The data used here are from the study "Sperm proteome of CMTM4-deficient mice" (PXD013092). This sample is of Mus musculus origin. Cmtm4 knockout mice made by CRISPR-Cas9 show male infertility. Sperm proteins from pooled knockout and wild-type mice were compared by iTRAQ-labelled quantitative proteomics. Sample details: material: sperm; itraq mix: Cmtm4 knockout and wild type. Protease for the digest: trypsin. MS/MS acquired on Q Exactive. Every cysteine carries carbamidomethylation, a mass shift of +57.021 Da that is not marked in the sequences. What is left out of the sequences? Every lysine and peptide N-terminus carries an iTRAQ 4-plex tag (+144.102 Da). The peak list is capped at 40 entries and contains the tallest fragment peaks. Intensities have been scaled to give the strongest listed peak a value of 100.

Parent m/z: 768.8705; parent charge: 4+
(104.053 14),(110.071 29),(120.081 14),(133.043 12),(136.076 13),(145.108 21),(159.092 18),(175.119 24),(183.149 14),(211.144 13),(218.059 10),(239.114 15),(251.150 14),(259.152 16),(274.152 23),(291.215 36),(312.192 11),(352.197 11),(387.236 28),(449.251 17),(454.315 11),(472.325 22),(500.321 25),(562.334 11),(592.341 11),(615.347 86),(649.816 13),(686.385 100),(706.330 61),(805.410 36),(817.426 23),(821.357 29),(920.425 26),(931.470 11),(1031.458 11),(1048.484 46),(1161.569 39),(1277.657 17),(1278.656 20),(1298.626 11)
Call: EILDAMNSDCGIPLTHLQVDGGMTANR
Assignment confidence: 99%
Also possible: none found
PTMs: only the fixed ones; Chemical formula: C124[13C]3H210N37[15N]O44S3; Monoisotopic mass: 3071.4596 Da; Bond coverage: 15 of 26; Residues whose order the peaks leave open: S8-I12, P13-T15, G21-N26
Fragment matches: 686.385 b5 | 615.347 b4 | 706.330 y7 | 1048.484 y10 | 1161.569 y11 | 805.410 y15 2+ | 821.357 y8 | 110.071 immonium H | 387.236 b2 | 920.425 y9 | 500.321 b3 | 175.119 y1 | 274.152 b1 | 817.426 b6 | 472.325 a3 | 145.108 intact tag | 449.251 int PLTH | 239.114 int TH | 104.053 immonium M | 251.150 int HL | 183.149 int IP-CO | 649.816 y12 2+ | 211.144 int IP | 133.043 immonium C(cam) | 562.334 int PLTHL | 1298.626 y12 | 931.470 b7 | 312.192 int PLT | 1031.458 y10-NH3 | 352.197 int LTH | 218.059 int CG